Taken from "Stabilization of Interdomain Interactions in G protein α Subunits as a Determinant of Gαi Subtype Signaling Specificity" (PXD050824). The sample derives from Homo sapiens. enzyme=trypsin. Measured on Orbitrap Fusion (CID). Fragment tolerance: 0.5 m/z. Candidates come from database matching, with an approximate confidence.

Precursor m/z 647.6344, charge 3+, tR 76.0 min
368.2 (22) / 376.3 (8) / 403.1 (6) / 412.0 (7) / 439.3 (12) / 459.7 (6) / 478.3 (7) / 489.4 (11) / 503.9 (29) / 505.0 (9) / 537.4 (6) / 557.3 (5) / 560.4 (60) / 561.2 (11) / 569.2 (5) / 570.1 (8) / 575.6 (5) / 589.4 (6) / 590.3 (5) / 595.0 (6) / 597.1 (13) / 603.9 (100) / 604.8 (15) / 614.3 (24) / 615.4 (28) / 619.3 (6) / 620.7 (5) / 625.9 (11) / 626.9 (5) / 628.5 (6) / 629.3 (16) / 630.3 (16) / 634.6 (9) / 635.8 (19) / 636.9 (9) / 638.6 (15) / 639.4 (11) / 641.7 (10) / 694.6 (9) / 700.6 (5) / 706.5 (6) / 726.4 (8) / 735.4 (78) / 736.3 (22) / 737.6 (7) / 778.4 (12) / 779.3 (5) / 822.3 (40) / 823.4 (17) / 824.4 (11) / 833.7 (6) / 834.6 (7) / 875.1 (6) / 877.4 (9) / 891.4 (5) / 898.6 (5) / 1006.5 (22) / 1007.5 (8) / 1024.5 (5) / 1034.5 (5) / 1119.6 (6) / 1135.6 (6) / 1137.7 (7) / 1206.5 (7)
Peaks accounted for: 368.2 y6++ | 412.0 y7++ | 478.3 y4 | 503.9 b7++ | 560.4 b8++ | 603.9 b9++ | 641.7 p-H2O+++ | 735.4 y6 | 736.3 y6 13C | 778.4 b5 | 779.3 b5 13C | 822.3 y7 | 823.4 y7 13C | 875.1 b14-H2O++ | 877.4 b6 | 1006.5 b7 | 1007.5 b7 13C | 1119.6 b8 | 1206.5 b9
Interpretation: (+229.16)-C(+57.02)DSGEVELSPC(+57.02)TTTR
Certainty: almost certain
Runners-up: nothing close
Molecular formula: C74[13C]4H130N21[15N]O31S2 | Calculated monoisotopic mass: 1939.8818 Da | Error: -0.2 ppm | Matched intensity: 53% | Bonds covered: 6 of 14 | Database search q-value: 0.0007 | Measured neutral mass: 1939.881 Da | Stretches of unproven order: C1-E5, P10-C11, T12-R15